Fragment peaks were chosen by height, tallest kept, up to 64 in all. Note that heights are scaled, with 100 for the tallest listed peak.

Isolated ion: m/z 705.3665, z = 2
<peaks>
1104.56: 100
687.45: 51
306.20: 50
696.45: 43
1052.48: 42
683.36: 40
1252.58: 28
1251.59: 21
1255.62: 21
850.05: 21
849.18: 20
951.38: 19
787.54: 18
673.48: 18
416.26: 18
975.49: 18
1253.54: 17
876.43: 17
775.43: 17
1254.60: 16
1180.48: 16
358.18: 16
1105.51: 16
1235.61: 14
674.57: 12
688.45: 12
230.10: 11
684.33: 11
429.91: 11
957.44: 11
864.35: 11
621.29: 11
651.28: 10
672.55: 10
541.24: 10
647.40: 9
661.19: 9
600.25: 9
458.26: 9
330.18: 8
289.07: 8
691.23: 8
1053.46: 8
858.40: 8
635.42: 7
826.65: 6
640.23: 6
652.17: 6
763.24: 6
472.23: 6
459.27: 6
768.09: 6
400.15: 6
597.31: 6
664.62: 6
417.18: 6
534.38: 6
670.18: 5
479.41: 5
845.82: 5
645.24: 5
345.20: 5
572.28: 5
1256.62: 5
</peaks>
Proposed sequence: [+229.1629]-QTSTQTVEMR
Reliability: 0.99
Mods: a TMT 6/10/11-plex tag on the N-terminus | Elemental formula: C54[13C]4H101N16[15N]O21S | Mass error: +0.1 ppm | Measured neutral mass: 1408.718 Da
Interpreted peaks: 289.07 = y2-NH3 | 306.20 = y2 | 330.18 = a1 | 358.18 = b1 | 459.27 = b2 | 534.38 = y4 | 635.42 = y5 | 647.40 = b4 | 696.45 = parent-H2O++ | 763.24 = y6 | 775.43 = b5 | 858.40 = b6-H2O | 864.35 = y7 | 876.43 = b6 | 951.38 = y8 | 957.44 = b7-H2O | 975.49 = b7 | 1052.48 = y9 | 1053.46 = y9 M+1 | 1104.56 = b8 | 1105.51 = b8 M+1 | 1235.61 = b9

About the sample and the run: Organism(s): Mus musculus. The peptides result from digestion with trypsin. Mass spectrometer Orbitrap Fusion Lumos, fragmentation CID. Fragment masses are of low resolution, good to about 0.5 m/z.